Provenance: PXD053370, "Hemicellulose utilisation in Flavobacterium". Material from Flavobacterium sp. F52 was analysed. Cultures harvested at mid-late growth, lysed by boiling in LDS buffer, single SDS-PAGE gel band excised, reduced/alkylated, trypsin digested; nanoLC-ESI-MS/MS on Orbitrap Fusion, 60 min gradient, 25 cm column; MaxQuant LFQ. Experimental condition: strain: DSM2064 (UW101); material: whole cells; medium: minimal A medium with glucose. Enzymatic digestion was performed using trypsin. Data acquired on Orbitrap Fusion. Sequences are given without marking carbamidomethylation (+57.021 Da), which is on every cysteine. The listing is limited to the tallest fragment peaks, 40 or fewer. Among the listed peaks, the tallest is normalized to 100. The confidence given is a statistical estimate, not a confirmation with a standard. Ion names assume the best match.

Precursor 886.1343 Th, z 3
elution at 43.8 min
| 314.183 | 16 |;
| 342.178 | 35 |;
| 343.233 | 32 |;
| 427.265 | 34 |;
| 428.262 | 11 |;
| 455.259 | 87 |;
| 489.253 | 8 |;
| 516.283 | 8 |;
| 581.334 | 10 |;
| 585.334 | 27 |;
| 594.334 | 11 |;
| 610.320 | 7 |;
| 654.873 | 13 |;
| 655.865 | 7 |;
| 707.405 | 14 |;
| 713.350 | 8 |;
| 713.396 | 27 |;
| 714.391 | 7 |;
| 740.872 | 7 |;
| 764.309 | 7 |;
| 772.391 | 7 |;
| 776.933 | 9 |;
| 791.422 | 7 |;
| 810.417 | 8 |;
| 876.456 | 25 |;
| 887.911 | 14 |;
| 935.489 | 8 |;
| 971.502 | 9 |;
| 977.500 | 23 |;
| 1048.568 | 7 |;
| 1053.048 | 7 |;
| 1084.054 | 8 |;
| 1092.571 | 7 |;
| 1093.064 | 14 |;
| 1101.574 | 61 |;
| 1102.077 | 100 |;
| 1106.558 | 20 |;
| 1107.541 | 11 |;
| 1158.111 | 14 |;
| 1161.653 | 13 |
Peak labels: 343.233 = y3 | 585.334 = y5 | 713.396 = y6 | 876.456 = y7 | 977.500 = y8 | 489.253 = y8^2+ | 1106.558 = y9 | 610.320 = y10^2+ | 1053.048 = y18^2+ | 1101.574 = y19^2+ | 1158.111 = y20^2+ | 342.178 = b5 | 455.259 = b6 | 935.489 = b11 | 1048.568 = b12 | 1161.653 = b13 | 1092.571 = y19-18^2+ | 1093.064 = y19-17^2+ | 314.183 = a5 | 427.265 = a6 | 1102.077 = y19^2+ 13C
Best match: GAGGVIPPNATLIFEIETYQNQPVK, 99%
Chemical formula: C121H190N30O37 | Calculated monoisotopic mass: 2655.3908 Da | Precursor mass error: -3.7 ppm | Bonds covered: 13 of 24 | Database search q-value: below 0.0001 | Measured neutral mass: 2655.381 Da